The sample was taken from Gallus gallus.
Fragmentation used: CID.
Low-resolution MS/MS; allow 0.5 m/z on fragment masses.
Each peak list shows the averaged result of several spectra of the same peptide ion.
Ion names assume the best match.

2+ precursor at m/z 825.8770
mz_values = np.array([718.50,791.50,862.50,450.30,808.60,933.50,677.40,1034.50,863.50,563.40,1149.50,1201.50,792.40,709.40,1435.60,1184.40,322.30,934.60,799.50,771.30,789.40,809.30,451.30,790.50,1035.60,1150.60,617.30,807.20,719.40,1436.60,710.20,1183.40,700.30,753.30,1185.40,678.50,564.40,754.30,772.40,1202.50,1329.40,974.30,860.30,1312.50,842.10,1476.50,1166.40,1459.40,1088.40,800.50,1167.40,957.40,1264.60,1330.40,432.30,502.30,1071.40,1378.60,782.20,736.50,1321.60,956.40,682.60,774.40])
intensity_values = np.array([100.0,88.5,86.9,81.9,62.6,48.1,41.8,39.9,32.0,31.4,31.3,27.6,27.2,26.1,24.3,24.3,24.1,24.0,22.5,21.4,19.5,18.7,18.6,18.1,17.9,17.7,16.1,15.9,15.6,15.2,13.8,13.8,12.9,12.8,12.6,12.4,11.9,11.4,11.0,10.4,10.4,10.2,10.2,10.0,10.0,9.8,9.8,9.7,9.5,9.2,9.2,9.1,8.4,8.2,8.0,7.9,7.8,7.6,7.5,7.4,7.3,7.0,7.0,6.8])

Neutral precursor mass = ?
M = (m/z − 1.00728) × 2 = 1649.739 Da.

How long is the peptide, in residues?
A total of 16 residues.

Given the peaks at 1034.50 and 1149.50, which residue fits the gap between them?
Here the gap is 115.00, a match for aspartate (D) with its residue mass of 115.03.

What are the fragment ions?
mz,ion
322.30,y2 +FR
450.30,y3 +Q
563.40,y4 +I
677.40,y5 +N
791.50,y6 +N
862.50,y7 +A
933.50,y8 +A
1034.50,y9 +T
1149.50,y10 +D
1264.60,y11 +D
1321.60,y12 +G
1378.60,y13 +G
1435.60,y14 +G
502.30,b6
617.30,b7 +D
789.40,b9 +TA
860.30,b10 +A
974.30,b11 +N
1088.40,b12 +N
1201.50,b13 +I
1476.50,b15 +QF
432.30,y3-H2O
774.40,y6-NH3
700.30,b8-H2O
771.30,b9-H2O
956.40,b11-H2O
957.40,b11-NH3
1071.40,b12-NH3
1183.40,b13-H2O
1184.40,b13-NH3
1312.50,b14-NH3
718.50,y14++ or b8
451.30,y3 isotope
564.40,y4 isotope
678.50,y5 isotope
772.40,b9-H2O isotope
792.40,y6 isotope
863.50,y7 isotope
934.60,y8 isotope
1035.60,y9 isotope
1150.60,y10 isotope
1185.40,b13-NH3 isotope
1202.50,b13 isotope
1436.60,y14 isotope

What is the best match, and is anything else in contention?
SQGGGDDTAANNIQFR - confident, 99%

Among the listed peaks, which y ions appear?
y2, y3, y4, y5, y6, y7, y8, y9, y10, y11, y12, y13 and y14.

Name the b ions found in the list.
b6, b7, b9, b10, b11, b12, b13 and b15.

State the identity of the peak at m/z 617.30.
m/z: 617.30 | Ion: b7 | Description: the first 7 residues (SQGGGDD), charge 1+

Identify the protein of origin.
Vitelline membrane outer layer protein 1 (VMO1, P41366), residues 114 to 129.